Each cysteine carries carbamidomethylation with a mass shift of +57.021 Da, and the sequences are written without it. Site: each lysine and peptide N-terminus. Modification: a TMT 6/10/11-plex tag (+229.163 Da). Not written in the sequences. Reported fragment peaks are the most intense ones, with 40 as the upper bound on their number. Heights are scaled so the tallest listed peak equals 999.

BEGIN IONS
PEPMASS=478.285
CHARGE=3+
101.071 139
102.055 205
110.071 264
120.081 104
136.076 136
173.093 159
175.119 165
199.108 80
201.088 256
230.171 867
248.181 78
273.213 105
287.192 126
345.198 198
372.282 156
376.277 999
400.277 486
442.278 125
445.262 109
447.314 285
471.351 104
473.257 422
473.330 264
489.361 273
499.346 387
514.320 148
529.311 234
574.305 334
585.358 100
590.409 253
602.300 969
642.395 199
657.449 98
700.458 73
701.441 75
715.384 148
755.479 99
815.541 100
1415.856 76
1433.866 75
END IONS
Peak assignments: y1 376.277 | y2 489.361 | y3 590.409 | b1 345.198 | b2 473.257 | b3 602.300 | b4 715.384 | y2-H2O 471.351 | y3-NH3^2 287.192 | y4-H2O 700.458 | y4-NH3 701.441 | a2 445.262 | a3 574.305 | imm. Q 101.071 | imm. E 102.055 | cleaved tag 230.171
Proposed sequence: DQEIQTLK (99%)
Modified residues: only the fixed ones
Theoretical neutral mass: 1431.8339 Da
Cleavages seen: 7 of 7
Source protein: Homer protein homolog 3 (HOMER3, Q9NSC5)
Location: 268-275
Species: Homo sapiens
Observed mass: 1431.833 Da
Order taken from the database: none

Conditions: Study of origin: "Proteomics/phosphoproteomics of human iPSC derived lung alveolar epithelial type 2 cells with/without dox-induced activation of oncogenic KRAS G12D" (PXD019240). Origin (species): Homo sapiens. Experimental condition: strain: iPSC line with NKX2-1 GFP and SFTPC tdTomato reporters; material: iPSC-derived alveolar epithelial type 2 cells; genotype: doxycycline-inducible KRAS G12D in AAVS1; extract: whole proteome; tmt mix: doxycycline vs vehicle. The enzyme used for digestion was trypsin. The instrument was Q Exactive HF-X. Fragment m/z values are singly charged equivalents where a charge could be assigned, and as recorded otherwise.